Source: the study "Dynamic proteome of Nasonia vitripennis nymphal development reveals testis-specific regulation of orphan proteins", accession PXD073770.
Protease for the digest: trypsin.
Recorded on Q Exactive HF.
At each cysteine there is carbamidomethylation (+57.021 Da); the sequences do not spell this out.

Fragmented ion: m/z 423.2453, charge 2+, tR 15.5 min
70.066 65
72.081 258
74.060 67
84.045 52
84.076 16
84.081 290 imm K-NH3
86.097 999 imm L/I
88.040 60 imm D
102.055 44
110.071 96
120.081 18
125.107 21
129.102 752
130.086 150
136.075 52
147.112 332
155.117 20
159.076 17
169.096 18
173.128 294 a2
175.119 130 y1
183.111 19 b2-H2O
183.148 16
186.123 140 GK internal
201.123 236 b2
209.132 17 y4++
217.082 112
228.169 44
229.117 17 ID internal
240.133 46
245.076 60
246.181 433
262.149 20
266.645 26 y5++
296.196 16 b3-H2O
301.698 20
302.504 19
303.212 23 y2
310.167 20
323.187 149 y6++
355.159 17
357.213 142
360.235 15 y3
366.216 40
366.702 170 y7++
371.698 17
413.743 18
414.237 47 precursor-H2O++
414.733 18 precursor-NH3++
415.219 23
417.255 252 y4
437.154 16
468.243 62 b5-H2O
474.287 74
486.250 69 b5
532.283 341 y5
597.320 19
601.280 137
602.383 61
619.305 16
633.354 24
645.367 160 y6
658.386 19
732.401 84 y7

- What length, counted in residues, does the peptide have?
  Length: 8 residues.

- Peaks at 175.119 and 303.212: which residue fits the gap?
  The gap amounts to 128.093; the matching residue is lysine (K) at residue mass 128.095.

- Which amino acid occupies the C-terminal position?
  R, that is, arginine.

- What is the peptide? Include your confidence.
  * LSIDGGKR: very high

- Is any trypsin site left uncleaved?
  The enzyme failed to cut after K7, giving a count of 1.

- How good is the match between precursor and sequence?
  Theory gives m/z 423.2456; the error is then -0.7 ppm.

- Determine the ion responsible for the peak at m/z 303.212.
  The ion observed at m/z 303.212 is y2. It represents the last 2 residues (KR), charge 1+.